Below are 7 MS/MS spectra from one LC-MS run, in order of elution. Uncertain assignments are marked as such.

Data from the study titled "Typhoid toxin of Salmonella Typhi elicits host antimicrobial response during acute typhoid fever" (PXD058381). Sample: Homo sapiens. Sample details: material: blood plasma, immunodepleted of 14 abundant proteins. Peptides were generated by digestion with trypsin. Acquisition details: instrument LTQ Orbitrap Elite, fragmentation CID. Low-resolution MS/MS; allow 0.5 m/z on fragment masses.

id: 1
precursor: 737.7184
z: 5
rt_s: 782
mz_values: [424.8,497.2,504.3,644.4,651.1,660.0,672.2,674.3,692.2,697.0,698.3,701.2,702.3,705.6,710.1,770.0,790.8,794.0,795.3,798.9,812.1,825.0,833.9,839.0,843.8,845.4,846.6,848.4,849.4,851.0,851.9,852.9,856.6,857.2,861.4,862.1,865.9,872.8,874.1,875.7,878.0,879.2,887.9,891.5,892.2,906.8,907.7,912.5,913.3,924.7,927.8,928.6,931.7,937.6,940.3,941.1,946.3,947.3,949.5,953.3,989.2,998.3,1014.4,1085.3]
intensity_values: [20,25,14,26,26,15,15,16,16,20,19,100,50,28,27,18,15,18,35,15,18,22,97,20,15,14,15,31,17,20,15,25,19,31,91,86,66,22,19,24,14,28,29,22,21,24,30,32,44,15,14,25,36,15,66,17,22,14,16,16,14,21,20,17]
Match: SHQSSYGQHGSGSSQSSGYGQHGSSSGQTFGFGQHR as its M+1 isotope
Certainty: low
Could also be: SHQSSYGQ(deam)HGSGSSQSSGYGQHGSSSGQTFGFGQHR (very low); SHQSSYGQHGSGSSQ(deam)SSGYGQHGSSSGQTFGFGQHR (very low); SHQ(deam)SSYGQHGSGSSQSSGYGQHGSSSGQTFGFGQHR (very low)
Explained peaks for the first candidate:
- 497.2: y4+
- 644.4: y5+
- 701.2: y6+
- 702.3: y6+ isotope
- 848.4: y7+
- 849.4: y7+ isotope
- 874.1: b18++
- 912.5: b28+++
- 949.5: y8+
- 998.3: y19++
- 1085.3: y21++

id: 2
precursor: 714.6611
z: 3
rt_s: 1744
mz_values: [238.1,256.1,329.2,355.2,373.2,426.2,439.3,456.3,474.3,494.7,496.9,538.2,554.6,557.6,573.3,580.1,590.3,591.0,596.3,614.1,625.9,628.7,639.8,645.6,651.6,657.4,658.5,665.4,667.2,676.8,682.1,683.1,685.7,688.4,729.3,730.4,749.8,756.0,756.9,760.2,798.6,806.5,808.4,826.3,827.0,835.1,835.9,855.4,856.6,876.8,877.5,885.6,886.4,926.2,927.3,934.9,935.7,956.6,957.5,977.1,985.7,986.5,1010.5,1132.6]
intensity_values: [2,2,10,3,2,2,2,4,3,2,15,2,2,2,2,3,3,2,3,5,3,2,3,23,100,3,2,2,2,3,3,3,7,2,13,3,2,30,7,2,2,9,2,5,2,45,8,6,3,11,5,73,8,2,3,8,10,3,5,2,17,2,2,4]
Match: ATTVTGTPC(cam)QDW(ox)AAQEPHR
Certainty: medium
Explained peaks:
- 256.1: b3-H2O+
- 355.2: b4-H2O+
- 373.2: b4+
- 456.3: b5-H2O+
- 474.3: b5+
- 538.2: y4+
- 651.6: y17-H2O+++
- 729.3: b8+
- 730.4: b8+ isotope
- 756.0: y12++
- 806.5: y13++
- 808.4: y7+
- 835.1: y14++
- 876.8: y15-H2O++ or y15-NH3++
- 885.6: y15++
- 934.9: y16++
- 985.7: y17++
- 1010.5: y8+
- 1132.6: b11+

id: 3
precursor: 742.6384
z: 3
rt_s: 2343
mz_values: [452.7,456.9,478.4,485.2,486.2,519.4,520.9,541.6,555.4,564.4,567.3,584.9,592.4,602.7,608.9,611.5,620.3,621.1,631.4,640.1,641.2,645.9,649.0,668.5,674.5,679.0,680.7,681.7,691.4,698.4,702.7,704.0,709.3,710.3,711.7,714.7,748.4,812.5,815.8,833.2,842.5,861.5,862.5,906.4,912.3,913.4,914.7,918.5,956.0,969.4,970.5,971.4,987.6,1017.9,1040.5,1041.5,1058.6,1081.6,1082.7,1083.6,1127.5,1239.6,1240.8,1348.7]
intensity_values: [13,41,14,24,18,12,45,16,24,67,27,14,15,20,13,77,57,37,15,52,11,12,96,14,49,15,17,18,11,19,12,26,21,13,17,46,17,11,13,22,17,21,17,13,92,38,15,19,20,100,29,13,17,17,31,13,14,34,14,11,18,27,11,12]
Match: KEDSC(cam)QLGYSAGPC(triox)MGMTSR
Certainty: very low
Explained peaks:
- 541.6: b9++
- 584.9: b10++
- 592.4: a5+
- 611.5: b11-H2O++
- 620.3: b5+
- 649.0: b12++
- 748.4: b6+
- 861.5: b7+
- 918.5: b8+
- 969.4: y9-H2O+
- 987.6: y9+
- 1058.6: y10+
- 1081.6: b9+
- 1082.7: b9+ isotope
- 1127.5: y11-H2O+
- 1239.6: b11+
- 1240.8: b11+ isotope

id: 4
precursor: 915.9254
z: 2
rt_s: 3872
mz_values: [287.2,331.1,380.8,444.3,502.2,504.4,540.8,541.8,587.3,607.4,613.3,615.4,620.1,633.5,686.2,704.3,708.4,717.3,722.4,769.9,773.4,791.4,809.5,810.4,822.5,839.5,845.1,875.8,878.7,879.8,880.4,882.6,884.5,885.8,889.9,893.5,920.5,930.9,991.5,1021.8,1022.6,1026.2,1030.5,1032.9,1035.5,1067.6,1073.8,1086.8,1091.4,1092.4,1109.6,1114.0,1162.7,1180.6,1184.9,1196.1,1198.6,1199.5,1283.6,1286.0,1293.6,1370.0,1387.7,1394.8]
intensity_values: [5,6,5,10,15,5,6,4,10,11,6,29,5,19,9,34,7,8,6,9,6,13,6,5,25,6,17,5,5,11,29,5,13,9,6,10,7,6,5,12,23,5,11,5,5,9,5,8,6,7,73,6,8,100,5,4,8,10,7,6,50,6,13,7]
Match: EYSGTIASEANTYLN(-nh3)SK
Certainty: medium
Explained peaks:
- 331.1: y3+
- 444.3: y4+
- 607.4: y5+
- 633.5: b6-H2O+
- 704.3: b7-H2O+
- 708.4: y6+
- 722.4: b7+
- 769.9: y15++
- 791.4: b8-H2O+
- 809.5: b8+
- 822.5: y7+
- 893.5: y8+
- 920.5: b9-H2O+
- 991.5: b10-H2O+
- 1022.6: y9+
- 1109.6: y10+
- 1162.7: y11-H2O+
- 1180.6: y11+
- 1293.6: y12+
- 1387.7: b13+
- 1394.8: y13+

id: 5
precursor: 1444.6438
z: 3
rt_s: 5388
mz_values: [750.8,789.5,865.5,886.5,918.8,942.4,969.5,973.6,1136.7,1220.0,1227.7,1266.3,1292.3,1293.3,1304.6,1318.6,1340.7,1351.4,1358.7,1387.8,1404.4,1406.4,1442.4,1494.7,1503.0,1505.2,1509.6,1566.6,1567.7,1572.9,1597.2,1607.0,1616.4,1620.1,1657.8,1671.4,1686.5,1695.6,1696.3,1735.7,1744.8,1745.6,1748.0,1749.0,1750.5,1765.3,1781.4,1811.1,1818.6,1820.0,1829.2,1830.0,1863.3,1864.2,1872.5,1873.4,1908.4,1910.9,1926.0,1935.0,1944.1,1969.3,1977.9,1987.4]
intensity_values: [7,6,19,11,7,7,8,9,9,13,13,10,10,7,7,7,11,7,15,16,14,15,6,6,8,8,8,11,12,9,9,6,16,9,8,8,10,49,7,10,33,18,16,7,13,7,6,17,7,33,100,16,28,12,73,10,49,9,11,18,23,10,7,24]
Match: GISTSAASPAVGTVGMDMDEDDDFSKWN(deam)FYYSPQSSPDKK
Certainty: medium
Explained peaks:
- 789.5: y7+
- 886.5: y8+
- 942.4: b11+
- 973.6: y9+
- 1136.7: y10+
- 1220.0: y32+++ or b25-H2O++
- 1387.8: b16+
- 1503.0: b17+
- 1671.4: b31-H2O++
- 1695.6: y29++
- 1744.8: y30++
- 1748.0: y14+
- 1749.0: y14+ isotope
- 1829.2: y32++
- 1872.5: y33++
- 1908.4: y34++
- 1935.0: y35-H2O++
- 1944.1: y35++
- 1987.4: y36++

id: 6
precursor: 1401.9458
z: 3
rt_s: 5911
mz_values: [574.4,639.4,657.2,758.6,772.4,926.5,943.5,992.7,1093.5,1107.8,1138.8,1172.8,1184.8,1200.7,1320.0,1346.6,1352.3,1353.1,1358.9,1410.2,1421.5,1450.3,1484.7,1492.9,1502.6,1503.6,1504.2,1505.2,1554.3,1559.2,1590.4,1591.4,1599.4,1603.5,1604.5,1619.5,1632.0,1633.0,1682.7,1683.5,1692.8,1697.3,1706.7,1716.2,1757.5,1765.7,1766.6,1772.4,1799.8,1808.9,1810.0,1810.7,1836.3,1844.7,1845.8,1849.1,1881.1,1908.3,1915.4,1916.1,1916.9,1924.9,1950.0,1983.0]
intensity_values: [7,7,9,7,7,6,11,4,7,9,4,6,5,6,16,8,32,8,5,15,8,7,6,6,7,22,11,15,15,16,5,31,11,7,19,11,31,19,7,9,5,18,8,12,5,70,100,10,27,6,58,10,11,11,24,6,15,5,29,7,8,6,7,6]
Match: GISTSAASPAVGTVGMDMDEDDDFSKWN(deam)FYYSPQSSPDK
Certainty: very low
Could also be: GISTSAASPAVGTVGMDMDEDDDFSKWNFYYSPQ(deam)SSPDK (very low)
The fragments leave the site open.
Explained peaks for the first candidate:
- 758.6: y7+
- 772.4: b9+
- 1484.7: b17-H2O+
- 1502.6: b17+
- 1503.6: y25++
- 1603.5: y27++
- 1619.5: y13+
- 1632.0: y28++
- 1765.7: y31++
- 1772.4: b33++
- 1799.8: y32-H2O++
- 1808.9: y32++
- 1836.3: b34++
- 1844.7: y33++

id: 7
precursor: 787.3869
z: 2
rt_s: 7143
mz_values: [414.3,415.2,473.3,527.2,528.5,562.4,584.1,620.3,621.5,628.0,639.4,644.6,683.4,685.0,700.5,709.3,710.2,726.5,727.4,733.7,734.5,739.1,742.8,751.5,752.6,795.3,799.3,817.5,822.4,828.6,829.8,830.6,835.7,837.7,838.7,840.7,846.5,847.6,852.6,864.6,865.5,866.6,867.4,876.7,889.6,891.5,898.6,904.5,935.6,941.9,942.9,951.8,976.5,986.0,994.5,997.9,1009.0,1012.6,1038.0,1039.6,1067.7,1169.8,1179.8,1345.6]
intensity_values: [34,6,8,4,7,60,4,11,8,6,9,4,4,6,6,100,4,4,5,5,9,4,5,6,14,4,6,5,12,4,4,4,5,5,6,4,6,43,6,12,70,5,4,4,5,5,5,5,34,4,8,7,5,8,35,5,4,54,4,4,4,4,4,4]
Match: SIFSGFLLFPDMEA
Certainty: fairly high
Explained peaks:
- 562.4: y5+
- 639.4: b6+
- 709.3: y6+
- 710.2: y6+ isotope
- 734.5: b7-H2O+
- 752.6: b7+
- 822.4: y7+
- 847.6: b8-H2O+
- 865.5: b8+
- 866.6: b8+ isotope
- 935.6: y8+
- 994.5: b9-H2O+
- 1012.6: b9+